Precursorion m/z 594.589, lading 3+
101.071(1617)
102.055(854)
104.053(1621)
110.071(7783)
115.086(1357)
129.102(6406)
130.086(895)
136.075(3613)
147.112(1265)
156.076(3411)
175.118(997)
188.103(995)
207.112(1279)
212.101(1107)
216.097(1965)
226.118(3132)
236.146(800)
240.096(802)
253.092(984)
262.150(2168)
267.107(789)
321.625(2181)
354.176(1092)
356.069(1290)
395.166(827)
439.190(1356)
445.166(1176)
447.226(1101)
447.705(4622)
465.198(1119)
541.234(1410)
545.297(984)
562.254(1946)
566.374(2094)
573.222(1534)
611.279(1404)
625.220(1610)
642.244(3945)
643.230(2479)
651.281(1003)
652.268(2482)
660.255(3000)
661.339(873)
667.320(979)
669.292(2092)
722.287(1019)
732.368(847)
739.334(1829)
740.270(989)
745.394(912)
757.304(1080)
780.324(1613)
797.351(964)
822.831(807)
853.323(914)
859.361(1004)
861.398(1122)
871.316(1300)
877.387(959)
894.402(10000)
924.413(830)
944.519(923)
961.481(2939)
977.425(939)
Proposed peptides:
- NTDNQSPMPQQEQQH | 99%
Modified residues: none; Elemental formula: C70H108N24O29S; Source protein: Na+/H+ antiporter, putative (VC_0389, Q9KUX0); Location: 430-444; Neutral mass: 1780.745 Da
Explained peaks:
101.071	Imm-Q
102.055	Imm-E
104.053	Imm-M
110.071	Imm-H
156.076	y1+
188.103	a2+
216.097	b2+
226.118	PQ internal
267.107	y2-NH3+
354.176	PQQ internal
395.166	y3-NH3+
439.190	y7-NH3++
445.166	b4+
447.705	y7++
541.234	y4+
573.222	b5+
611.279	PQQEQ internal
642.244	b6-H2O+
643.230	b6-NH3+
651.281	y5-H2O+
652.268	y5-NH3+
660.255	b6+
669.292	y5+
739.334	PQQEQQ internal
757.304	b7+
780.324	y6-NH3+
797.351	y6+
871.316	b8-NH3+
894.402	y7+

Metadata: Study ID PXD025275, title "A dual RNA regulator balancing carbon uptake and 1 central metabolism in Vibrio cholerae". The sample is from Vibrio cholerae O1 biovar El Tor str. N16961. The enzyme used for digestion was trypsin. Instrument: Q Exactive Plus; fragmentation: HCD.